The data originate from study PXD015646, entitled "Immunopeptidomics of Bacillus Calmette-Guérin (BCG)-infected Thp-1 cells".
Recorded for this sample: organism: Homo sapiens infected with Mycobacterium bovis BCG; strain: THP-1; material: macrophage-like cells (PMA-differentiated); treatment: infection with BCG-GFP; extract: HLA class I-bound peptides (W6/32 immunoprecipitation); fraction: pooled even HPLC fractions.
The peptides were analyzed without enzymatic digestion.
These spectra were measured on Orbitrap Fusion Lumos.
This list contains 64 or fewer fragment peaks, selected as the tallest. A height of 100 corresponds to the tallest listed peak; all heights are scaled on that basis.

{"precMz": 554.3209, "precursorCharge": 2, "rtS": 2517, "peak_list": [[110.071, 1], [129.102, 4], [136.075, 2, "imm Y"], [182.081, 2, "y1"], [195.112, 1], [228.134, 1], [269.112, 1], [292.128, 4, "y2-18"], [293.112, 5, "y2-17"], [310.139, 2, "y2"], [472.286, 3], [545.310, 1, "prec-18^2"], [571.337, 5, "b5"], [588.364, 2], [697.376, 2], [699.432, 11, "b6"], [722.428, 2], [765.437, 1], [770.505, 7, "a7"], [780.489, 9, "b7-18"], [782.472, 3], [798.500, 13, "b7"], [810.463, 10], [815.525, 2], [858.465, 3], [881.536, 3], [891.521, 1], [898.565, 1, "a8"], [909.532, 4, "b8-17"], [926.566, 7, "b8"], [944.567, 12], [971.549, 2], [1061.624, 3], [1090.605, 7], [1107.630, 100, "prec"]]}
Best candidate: LGRLMKVQY [0.99]
Modifications: none
Chemical formula: C50H86N14O12S
Calculated monoisotopic mass: 1106.6270 Da
Matched intensity: 73%
Bond coverage: 4 of 8
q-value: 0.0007